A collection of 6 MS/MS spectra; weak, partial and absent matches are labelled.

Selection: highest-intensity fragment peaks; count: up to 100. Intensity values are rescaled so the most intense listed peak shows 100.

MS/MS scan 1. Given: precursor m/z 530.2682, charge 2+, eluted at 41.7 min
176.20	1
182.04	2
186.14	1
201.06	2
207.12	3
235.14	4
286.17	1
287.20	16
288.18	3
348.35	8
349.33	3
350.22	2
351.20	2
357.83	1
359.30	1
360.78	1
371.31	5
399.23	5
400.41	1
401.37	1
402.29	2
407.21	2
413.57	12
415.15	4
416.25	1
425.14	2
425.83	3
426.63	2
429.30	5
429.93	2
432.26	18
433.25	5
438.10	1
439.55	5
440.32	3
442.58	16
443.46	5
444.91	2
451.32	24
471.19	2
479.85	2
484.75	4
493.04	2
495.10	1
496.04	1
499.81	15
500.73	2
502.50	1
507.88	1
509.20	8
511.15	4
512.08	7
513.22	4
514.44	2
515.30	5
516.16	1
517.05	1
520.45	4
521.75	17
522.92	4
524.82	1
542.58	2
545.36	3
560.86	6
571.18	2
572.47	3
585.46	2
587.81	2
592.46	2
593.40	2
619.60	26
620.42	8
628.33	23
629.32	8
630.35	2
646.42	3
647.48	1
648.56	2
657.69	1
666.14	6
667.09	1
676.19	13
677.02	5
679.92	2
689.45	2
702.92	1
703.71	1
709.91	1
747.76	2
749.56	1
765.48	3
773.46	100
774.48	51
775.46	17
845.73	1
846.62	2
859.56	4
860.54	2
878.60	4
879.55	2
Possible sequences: {"TGQPMIHIY": "99%"}
Precursor error: -0.1 ppm; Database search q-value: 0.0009; From protein: RNA-binding protein EWS (EWSR1, Q01844); Precursor neutral mass: 1058.522 Da
Annotated peaks:
m/z 773.46: y6
m/z 774.48: y6 isotope
m/z 451.32: y7 2+
m/z 628.33: b6
m/z 432.26: y3
m/z 287.20: b3
m/z 676.19: y5
m/z 629.32: b6 isotope
m/z 677.02: y5 isotope
m/z 433.25: y3 isotope
m/z 515.30: b5
m/z 878.60: b8
m/z 545.36: y4
m/z 765.48: b7
m/z 879.55: b8 isotope
m/z 516.16: b5 isotope

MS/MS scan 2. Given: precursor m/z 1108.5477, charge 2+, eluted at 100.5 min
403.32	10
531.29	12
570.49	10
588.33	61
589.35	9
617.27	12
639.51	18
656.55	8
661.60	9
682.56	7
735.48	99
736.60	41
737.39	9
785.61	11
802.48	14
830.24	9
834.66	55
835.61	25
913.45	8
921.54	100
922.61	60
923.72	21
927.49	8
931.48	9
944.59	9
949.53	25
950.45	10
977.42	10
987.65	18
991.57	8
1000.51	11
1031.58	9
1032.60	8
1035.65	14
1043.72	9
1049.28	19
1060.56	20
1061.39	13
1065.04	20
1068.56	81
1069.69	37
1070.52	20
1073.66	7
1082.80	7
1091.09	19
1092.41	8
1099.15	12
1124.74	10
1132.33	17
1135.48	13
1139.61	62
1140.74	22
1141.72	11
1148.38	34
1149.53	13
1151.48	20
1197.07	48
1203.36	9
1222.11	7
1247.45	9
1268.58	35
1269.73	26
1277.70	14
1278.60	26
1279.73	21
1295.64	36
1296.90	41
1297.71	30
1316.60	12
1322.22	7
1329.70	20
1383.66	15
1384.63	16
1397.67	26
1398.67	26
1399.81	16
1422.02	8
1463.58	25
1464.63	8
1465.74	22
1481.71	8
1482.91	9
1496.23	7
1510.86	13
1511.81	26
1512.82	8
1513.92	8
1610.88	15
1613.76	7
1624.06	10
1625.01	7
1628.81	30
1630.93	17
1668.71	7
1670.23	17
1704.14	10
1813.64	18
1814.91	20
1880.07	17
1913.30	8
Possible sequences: {"YVSNELLEEAFSVFGQVER": "99%"}
Precursor error: +0.5 ppm; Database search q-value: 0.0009; From protein: Non-POU domain-containing octamer-binding protein (NONO, Q15233); Precursor neutral mass: 2215.081 Da
Annotated peaks:
m/z 921.54: y8
m/z 735.48: y6
m/z 1068.56: y9
m/z 1139.61: y10
m/z 588.33: y5
m/z 922.61: y8 isotope
m/z 834.66: y7
m/z 736.60: y6 isotope
m/z 1069.69: y9 isotope
m/z 1295.64: b11
m/z 1268.58: y11
m/z 1628.81: b14
m/z 1397.67: y12
m/z 1269.73: y11 isotope
m/z 1278.60: b11-NH3
m/z 1398.67: y12 isotope
m/z 835.61: y7 isotope
m/z 1140.74: y10 isotope
m/z 1279.73: b11-NH3 isotope
m/z 1060.56: b9-NH3
m/z 1610.88: b14-H2O
m/z 802.48: b7-NH3
m/z 1277.70: b11-H2O
m/z 1510.86: y13
m/z 1061.39: b9-NH3 isotope
m/z 531.29: y4
m/z 403.32: y3
m/z 570.49: y10 2+
m/z 931.48: b8-NH3
m/z 589.35: y5 isotope
m/z 1481.71: b13
m/z 1668.71: b15-NH3

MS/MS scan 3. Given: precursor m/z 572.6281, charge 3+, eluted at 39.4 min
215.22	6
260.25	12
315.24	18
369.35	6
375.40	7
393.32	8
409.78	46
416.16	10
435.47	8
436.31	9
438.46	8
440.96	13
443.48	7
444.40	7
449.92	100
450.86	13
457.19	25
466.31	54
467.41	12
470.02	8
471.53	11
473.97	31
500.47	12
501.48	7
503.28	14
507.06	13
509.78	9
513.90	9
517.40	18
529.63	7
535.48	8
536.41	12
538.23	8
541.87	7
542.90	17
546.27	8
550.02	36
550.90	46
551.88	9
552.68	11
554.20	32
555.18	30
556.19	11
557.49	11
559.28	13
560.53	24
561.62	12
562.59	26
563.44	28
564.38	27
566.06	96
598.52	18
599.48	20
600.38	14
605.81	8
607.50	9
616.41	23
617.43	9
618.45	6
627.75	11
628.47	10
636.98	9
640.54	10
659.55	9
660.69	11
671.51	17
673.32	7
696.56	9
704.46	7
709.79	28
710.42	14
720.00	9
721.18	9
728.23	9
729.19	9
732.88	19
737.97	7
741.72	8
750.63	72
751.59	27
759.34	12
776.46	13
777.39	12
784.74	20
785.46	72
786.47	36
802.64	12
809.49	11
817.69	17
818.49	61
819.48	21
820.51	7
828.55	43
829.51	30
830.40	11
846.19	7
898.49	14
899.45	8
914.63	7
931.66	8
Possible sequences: {"SKVEDPEIN[Deamidated]SIQDIK": "75%", "SKVEDPEINSIQ[Deamidated]DIK": "5%", "anything else": "20%"}
The site of the modification is ambiguous.
From protein: Protein RRP5 homolog (PDCD11, Q14690); Precursor neutral mass: 1714.862 Da
Annotated peaks for the leading candidate:
m/z 449.92: b8 2+
m/z 785.46: b7 or b14 2+
m/z 750.63: y13 2+
m/z 818.49: y7
m/z 466.31: y8 2+
m/z 550.90: b10 2+
m/z 409.78: y7 2+
m/z 616.41: y5
m/z 819.48: y7 isotope
m/z 315.24: b3
m/z 671.51: b12 2+
m/z 898.49: b8
m/z 503.28: y4
m/z 559.28: b5
m/z 260.25: y2
m/z 729.19: b13 2+
m/z 636.98: y11 2+
m/z 617.43: y5 isotope
m/z 607.50: b11 2+
m/z 393.32: b7 2+
m/z 931.66: y8
m/z 899.45: b8 isotope
m/z 914.63: y8-NH3
m/z 375.40: y3
m/z 541.87: b10-H2O 2+

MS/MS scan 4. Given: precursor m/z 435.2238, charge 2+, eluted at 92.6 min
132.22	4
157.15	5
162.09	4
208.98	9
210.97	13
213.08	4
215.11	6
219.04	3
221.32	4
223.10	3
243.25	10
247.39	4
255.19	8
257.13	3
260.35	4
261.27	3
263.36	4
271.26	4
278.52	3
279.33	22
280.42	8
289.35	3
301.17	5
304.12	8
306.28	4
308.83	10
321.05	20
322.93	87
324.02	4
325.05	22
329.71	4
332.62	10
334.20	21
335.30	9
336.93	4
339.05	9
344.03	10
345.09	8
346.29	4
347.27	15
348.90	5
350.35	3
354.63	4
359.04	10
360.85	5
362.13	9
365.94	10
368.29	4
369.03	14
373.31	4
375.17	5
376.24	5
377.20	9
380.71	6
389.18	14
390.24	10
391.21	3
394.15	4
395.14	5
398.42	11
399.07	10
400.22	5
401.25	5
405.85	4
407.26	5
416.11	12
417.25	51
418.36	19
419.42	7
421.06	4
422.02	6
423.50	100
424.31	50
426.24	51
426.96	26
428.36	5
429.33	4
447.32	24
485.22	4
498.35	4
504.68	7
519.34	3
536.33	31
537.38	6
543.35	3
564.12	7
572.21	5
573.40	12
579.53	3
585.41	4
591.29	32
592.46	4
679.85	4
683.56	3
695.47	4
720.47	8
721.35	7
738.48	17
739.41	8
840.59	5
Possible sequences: {"DAFLGSFL": "99%"}
Precursor error: -0.0 ppm; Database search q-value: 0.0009; From protein: Albumin (ALB, P02769); Precursor neutral mass: 868.433 Da
Annotated peaks:
m/z 423.50: y4
m/z 426.24: prec-H2O 2+
m/z 591.29: b6
m/z 536.33: y5
m/z 447.32: b4
m/z 279.33: y2
m/z 334.20: b3
m/z 738.48: b7
m/z 573.40: b6-H2O
m/z 720.47: b7-H2O
m/z 739.41: b7 isotope
m/z 537.38: y5 isotope
m/z 592.46: b6 isotope
m/z 132.22: y1
m/z 306.28: a3

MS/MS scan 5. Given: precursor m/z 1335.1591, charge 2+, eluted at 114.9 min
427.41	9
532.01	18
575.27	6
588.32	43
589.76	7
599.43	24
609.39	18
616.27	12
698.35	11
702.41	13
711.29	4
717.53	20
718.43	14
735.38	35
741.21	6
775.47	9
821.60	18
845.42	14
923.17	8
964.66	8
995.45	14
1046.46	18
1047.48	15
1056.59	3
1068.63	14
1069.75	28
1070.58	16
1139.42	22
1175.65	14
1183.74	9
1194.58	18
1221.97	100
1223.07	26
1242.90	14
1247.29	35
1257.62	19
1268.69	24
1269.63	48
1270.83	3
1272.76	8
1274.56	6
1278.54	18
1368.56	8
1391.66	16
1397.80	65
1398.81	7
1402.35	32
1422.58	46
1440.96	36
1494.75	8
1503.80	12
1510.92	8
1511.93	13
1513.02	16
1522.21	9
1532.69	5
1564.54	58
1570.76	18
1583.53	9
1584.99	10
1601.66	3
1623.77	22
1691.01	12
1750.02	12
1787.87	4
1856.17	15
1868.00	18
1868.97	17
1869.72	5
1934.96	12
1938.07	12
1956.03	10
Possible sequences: {"NLPQYVSN[Deamidated]ELLEEAFSVFGQVER": "95%"}
Precursor error: +0.6 ppm; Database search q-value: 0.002; From protein: Non-POU domain-containing octamer-binding protein (NONO, Q15233); Precursor neutral mass: 2668.304 Da
Annotated peaks:
m/z 1221.97: y21 2+
m/z 1397.80: y12
m/z 588.32: y5
m/z 735.38: y6
m/z 1268.69: y11
m/z 599.43: b5-NH3
m/z 1139.42: y10
m/z 1623.77: y14
m/z 1278.54: y22 2+
m/z 1868.00: y16
m/z 1046.46: b9
m/z 1868.97: y16 isotope
m/z 1047.48: b9 isotope
m/z 1068.63: y9
m/z 616.27: b5
m/z 1934.96: b17
m/z 698.35: b6-NH3
m/z 1510.92: y13
m/z 1272.76: b11
m/z 1398.81: y12 isotope
m/z 1601.66: b14

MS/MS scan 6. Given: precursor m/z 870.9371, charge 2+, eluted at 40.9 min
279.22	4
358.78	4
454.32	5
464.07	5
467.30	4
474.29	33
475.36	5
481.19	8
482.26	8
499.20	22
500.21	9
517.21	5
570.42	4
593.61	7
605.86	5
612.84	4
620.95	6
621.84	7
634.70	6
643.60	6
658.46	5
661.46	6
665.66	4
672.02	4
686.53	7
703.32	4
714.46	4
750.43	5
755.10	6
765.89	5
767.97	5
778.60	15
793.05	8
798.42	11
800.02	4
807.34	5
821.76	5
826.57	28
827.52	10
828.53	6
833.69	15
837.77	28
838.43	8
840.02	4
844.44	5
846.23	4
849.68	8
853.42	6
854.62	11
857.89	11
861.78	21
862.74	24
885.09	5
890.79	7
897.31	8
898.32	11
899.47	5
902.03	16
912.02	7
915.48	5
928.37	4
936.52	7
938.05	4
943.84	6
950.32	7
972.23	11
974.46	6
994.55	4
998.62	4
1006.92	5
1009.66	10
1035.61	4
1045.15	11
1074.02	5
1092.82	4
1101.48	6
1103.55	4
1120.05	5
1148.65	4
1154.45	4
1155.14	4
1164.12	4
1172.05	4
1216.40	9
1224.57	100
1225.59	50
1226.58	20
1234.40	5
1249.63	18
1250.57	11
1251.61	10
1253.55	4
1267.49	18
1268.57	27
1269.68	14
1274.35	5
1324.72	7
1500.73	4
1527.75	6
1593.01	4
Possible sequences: {"N[Deamidated]TNSVPETAPAAIPETK": "50%", "NTN[Deamidated]SVPETAPAAIPETK": "40%", "anything else": "10%"}
The site of the modification is ambiguous.
From protein: Double-stranded RNA-specific adenosine deaminase (ADAR, P55265); Precursor neutral mass: 1739.860 Da
Annotated peaks for the leading candidate:
m/z 1224.57: y12
m/z 1225.59: y12 isotope
m/z 474.29: y4
m/z 826.57: y8
m/z 862.74: prec-NH3 2+
m/z 499.20: b5-H2O
m/z 861.78: prec-H2O 2+
m/z 1267.49: b13
m/z 1249.63: b13-H2O
m/z 898.32: b9-NH3
m/z 827.52: y8 isotope
m/z 897.31: b9-H2O or y9
m/z 475.36: y4 isotope
m/z 844.44: b8
m/z 658.46: y6
m/z 899.47: b9-NH3 isotope
m/z 915.48: b9
m/z 517.21: b5
m/z 994.55: b10-H2O
m/z 998.62: y10
m/z 1154.45: b12

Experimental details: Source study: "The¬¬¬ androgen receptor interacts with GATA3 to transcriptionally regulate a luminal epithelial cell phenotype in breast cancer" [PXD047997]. The sample comes from Homo sapiens. Digestion enzyme: trypsin. MS/MS on LTQ Orbitrap Velos, fragmentation by CID. Low-resolution MS/MS; allow 0.5 m/z on fragment masses.